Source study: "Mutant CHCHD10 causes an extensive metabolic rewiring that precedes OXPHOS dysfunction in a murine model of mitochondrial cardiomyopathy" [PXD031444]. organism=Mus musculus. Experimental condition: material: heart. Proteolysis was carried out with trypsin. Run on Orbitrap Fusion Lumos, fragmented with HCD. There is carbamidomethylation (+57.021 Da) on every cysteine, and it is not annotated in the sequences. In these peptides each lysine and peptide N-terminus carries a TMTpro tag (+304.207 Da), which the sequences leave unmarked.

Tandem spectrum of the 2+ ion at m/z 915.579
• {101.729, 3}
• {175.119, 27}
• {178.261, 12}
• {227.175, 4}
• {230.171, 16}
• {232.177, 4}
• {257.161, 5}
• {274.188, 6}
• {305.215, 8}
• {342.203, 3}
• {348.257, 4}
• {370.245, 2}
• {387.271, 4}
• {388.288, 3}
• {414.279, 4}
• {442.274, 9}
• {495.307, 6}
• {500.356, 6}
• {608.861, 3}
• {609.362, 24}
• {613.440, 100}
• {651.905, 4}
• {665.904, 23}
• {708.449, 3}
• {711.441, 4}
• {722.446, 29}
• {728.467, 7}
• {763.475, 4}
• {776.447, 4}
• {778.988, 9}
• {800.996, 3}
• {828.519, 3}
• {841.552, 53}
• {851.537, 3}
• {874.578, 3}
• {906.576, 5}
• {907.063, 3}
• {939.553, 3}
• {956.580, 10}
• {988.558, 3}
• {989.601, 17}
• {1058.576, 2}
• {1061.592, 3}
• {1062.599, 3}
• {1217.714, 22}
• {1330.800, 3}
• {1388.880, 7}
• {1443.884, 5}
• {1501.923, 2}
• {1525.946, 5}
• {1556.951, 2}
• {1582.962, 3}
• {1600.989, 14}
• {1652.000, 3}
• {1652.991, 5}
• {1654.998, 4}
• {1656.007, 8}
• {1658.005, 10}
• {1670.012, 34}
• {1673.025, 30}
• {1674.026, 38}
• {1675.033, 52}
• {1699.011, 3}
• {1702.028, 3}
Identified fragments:
y1 175.119
internal-IL 227.175
y2-NH3 257.161
y2 274.188
whole tag 305.215
internal-IDI 342.203
y3-NH3 370.245
y3 387.271
a1 414.279
b1 442.274
y4 500.356
b5++ 609.362
y5 613.440
b6++ 665.904
y6-NH3 711.441
b7++ 722.446
y6 728.467
internal-KDID 776.447
b8++ 778.988
b9++ 828.519
y7 841.552
b2 874.578
precursor-H2O++ 906.576
precursor-NH3++ 907.063
y8-NH3 939.553
y8 956.580
b3 989.601
b5 1217.714
b6 1330.800
y9 1388.880
b7 1443.884
Proposed peptide: HKDIDILIVR
Certainty: 0.99
Matched intensity: 58%; Bonds covered: 9 of 9; Protein: Isocitrate dehydrogenase [NAD] subunit gamma 1, mitochondrial (Idh3g, P70404); Taxon: Mus musculus; Order not shown by the fragments: none